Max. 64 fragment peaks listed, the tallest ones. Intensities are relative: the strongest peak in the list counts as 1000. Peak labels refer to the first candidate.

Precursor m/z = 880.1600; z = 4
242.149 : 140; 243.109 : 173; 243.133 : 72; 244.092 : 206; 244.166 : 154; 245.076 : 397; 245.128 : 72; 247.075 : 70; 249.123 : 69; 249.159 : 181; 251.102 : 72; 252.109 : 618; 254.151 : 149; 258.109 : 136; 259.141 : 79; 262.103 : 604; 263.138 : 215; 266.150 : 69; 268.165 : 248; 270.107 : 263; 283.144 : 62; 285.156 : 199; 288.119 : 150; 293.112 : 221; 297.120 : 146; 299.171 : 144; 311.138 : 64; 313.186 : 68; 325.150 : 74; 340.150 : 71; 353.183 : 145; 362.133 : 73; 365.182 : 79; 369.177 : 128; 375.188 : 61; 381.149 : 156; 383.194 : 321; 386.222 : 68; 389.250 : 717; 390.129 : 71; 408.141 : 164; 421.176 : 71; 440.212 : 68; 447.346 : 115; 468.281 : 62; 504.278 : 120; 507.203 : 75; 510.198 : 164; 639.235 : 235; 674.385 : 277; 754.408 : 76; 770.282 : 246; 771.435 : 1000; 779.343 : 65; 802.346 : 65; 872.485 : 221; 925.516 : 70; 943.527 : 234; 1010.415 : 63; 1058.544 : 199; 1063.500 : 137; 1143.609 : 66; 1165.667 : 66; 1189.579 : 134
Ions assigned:
y_3: 389.250
y_4: 504.278
y_6: 674.385
y_7: 771.435
y_7 2+: 386.222
y_8: 872.485
y_9: 943.527
y_10: 1058.544
y_11: 1189.579
b_2: 252.109
b_3: 381.149
b_4: 510.198
b_5: 639.235
b_6: 770.282
b_10 3+: 421.176
b_13 2+: 802.346
y_2-NH3: 259.141
y_7-NH3: 754.408
y_9-H2O: 925.516
int. N(deam)Q: 244.092
int. MD: 247.075
int. PGI: 268.165
int. DAT-H2O: 270.107
int. VGQ: 285.156
int. DAT: 288.119
int. VNV: 313.186
int. PGID: 383.194
Proposed sequence: NHEEEMKEFSN(deam)QVVGQVNVEMDATPGIDLTR
Posterior probability: 55%
Could also be: NHEEEMKEFSNQ(deam)VVGQVNVEMDATPGIDLTR [25%]; NHEEEMKEFSNQVVGQVN(deam)VEMDATPGIDLTR [10%]; NHEEEMKEFSNQVVGQ(deam)VNVEMDATPGIDLTR [5%]
Protein match: Keratin, type I cytoskeletal 13 (KRT13, P13646); Observed mass: 3516.611 Da

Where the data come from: The sample was taken from Homo sapiens. Sample details: material: urinary exosomes. Protease used: trypsin. Fragmented using HCD.